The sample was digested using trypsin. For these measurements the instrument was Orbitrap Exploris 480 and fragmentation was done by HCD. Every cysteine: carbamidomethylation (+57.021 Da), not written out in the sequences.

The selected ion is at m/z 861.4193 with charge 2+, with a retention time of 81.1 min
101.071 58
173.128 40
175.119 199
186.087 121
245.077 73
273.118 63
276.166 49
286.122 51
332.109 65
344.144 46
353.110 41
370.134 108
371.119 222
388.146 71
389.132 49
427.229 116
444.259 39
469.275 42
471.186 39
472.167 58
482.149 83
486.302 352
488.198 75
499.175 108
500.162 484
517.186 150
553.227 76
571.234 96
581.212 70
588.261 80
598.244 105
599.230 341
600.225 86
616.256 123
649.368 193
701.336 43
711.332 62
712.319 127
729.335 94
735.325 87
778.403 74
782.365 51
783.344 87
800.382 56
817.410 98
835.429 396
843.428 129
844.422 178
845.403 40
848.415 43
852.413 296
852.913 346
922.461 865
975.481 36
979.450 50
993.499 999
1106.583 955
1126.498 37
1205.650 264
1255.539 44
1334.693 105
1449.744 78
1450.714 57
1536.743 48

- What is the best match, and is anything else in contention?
  1. QGSDEVLASGEYPLTR (near certain, 99%)

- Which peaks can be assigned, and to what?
  m/z 101.07: a1
m/z 175.12: y1
m/z 186.09: b2
m/z 245.08: internal DE
m/z 273.12: b3
m/z 276.17: y2
m/z 332.11: internal SDE
m/z 344.14: internal DEV
m/z 370.13: b4-18
m/z 371.12: b4-17
m/z 388.15: b4
m/z 389.13: internal GSDE
m/z 469.28: y4-17
m/z 486.30: y4
m/z 499.18: b5-18
m/z 500.16: b5-17
m/z 517.19: b5
m/z 588.26: a6
m/z 598.24: b6-18
m/z 599.23: b6-17
m/z 616.26: b6
m/z 649.37: y5
m/z 711.33: b7-18
m/z 712.32: b7-17
m/z 729.34: b7
m/z 778.40: y6
m/z 782.37: b8-18
m/z 783.34: b8-17
m/z 800.38: b8
m/z 835.43: y7
m/z 852.41: prec-18^2
m/z 852.91: prec-17^2
m/z 922.46: y8
m/z 975.48: y9-18
m/z 993.50: y9
m/z 1106.58: y10
m/z 1205.65: y11
m/z 1334.69: y12
m/z 1536.74: y14

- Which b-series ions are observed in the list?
  b2, b3, b4, b5, b6, b7 and b8.